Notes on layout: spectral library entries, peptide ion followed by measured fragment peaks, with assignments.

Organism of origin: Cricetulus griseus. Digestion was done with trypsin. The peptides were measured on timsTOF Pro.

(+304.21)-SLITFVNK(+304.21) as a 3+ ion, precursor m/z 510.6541
103.057	9	?
110.072	3	?
120.082	97	immonium F
136.076	2	?
155.083	3	?
160.109	2	?
175.095	1	?
179.169	2	?
182.097	2	?
202.103	2	?
243.158	2	?
253.244	84	?
255.250	100	?
259.264	87	?
261.272	93	?
265.284	99	?
277.177	2	?
287.148	2	?
304.236	2	?
305.216	3	whole tag
315.180	4	?
321.189	3	?
345.292	2	?
348.245	1	?
351.199	3	?
364.253	4	a1
371.209	1	?
375.258	1	?
388.288	2	?
390.308	2	?
391.240	1	?
392.245	23	b1
405.322	1	?
418.303	2	?
424.285	1	?
432.294	1	?
441.248	2	?
450.270	1	?
451.321	4	y1
452.292	2	?
477.335	15	a2
487.320	3	b2-H2O
504.327	4	?
505.331	33	b2
519.303	1	?
522.352	1	?
535.329	1	?
548.338	2	y2-NH3
561.364	1	?
565.363	11	y2
576.328	3	?
590.420	5	a3
617.393	2	?
618.414	16	b3
645.395	1	?
664.429	3	y3
674.467	2	?
675.459	5	?
700.447	1	?
701.448	12	b4-H2O
719.460	4	b4
819.496	1	?
822.227	1	?
837.529	1	?
Reliability: 99%

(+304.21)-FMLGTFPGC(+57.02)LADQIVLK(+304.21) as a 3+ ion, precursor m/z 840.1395
101.073	4	?
120.083	39	immonium F
136.078	5	?
155.086	26	?
171.106	6	?
201.092	4	?
230.168	5	?
231.090	5	?
232.179	4	?
244.094	4	?
253.241	74	?
257.162	100	?
259.263	89	?
261.273	87	?
265.284	74	?
313.259	7	?
315.111	8	internal-PGC(+57.02)
317.173	8	?
333.124	4	?
343.214	17	?
349.219	7	?
357.228	4	?
369.216	7	?
397.185	3	?
451.319	24	y1
500.237	4	?
518.282	4	?
564.399	35	y2
583.320	8	b2
587.823	3	?
614.257	9	internal-PGC(+57.02)LAD
626.847	4	?
631.279	6	?
648.372	3	?
662.462	3	?
663.471	50	y3
669.362	5	?
696.402	17	b3
743.323	4	?
750.380	4	?
753.426	12	b4
759.441	4	y11 2+
773.471	4	?
776.554	9	y4
810.437	3	?
826.476	3	a5
836.467	11	b5-H2O
846.553	4	?
854.474	37	b5
855.421	4	?
856.482	5	?
880.541	3	?
904.630	6	?
927.527	4	?
963.588	3	?
973.551	11	a6
982.533	17	?
986.587	4	?
1001.545	44	b6
1056.574	3	?
1136.577	3	?
1153.606	6	?
1204.702	5	?
1315.630	8	b9
Reliability: 99%

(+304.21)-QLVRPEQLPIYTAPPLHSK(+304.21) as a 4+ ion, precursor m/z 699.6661
110.072	29	immonium H
120.075	5	?
136.076	24	immonium Y
183.151	8	?
185.165	3	?
199.109	3	?
229.143	4	?
237.135	5	?
251.107	5	?
251.250	64	?
255.250	85	?
257.151	3	?
257.256	95	?
259.264	96	?
261.270	87	?
265.284	100	?
281.193	5	?
305.214	3	whole tag
317.177	3	?
333.210	4	?
337.204	3	?
345.188	3	?
357.198	3	?
393.220	2	?
421.270	2	?
445.253	3	internal-PPLH
451.319	5	y1
491.297	2	?
538.351	14	y2
546.352	2	b2
582.358	2	?
645.421	2	b3
661.419	2	?
675.407	16	y3
701.407	3	?
784.501	4	b4-NH3
788.496	5	y4
820.456	2	?
827.481	4	?
850.500	2	?
871.495	3	?
885.548	12	y5
982.599	14	y6
993.570	2	?
999.605	2	?
1027.621	6	b6
1095.639	4	?
1127.683	3	a7
1155.674	23	b7
1240.733	14	?
1268.764	41	b8
1318.758	2	?
1365.812	17	b9
1450.904	12	a10
1461.861	2	b10-NH3
1478.902	46	b10
1613.963	8	a11
1641.964	26	b11
1698.989	5	?
1715.016	5	a12
1724.997	19	b12-H2O
1743.009	20	b12
1796.039	6	b13-H2O
1814.047	8	b13
Reliability: 99%